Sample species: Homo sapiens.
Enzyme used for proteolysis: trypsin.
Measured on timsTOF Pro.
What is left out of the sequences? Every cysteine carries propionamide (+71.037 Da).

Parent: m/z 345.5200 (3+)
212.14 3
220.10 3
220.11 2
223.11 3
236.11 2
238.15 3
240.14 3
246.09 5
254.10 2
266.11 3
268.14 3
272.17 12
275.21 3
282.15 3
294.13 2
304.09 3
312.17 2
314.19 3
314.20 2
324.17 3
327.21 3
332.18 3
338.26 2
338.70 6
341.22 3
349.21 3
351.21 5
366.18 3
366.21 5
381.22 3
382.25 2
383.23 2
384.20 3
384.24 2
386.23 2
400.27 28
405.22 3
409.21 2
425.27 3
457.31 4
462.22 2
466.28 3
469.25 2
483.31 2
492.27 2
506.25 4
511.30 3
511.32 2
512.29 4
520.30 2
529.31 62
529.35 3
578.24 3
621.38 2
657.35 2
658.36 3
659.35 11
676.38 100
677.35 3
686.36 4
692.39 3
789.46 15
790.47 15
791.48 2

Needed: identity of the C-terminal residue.
Arginine (R).

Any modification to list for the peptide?
No.

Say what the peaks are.
| m/z | ion |
|---|---|
| 272.17 | y2 +PR |
| 400.27 | y3 +K |
| 529.31 | y4 +E |
| 676.38 | y5 +F |
| 338.70 | y5++ |
| 789.46 | y6 +L |
| 246.09 | b2 +CA |
| 506.25 | b4 +LF |
| 383.23 | y3-NH3 |
| 511.30 | y4-H2O |
| 658.36 | y5-H2O |
| 659.35 | y5-NH3 |
| 386.23 | y6-H2O++ |

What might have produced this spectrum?
CALFEKPR - 99%

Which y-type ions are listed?
y2, y3, y4, y5 and y6.

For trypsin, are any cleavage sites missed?
No site was missed.

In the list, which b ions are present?
b2 and b4.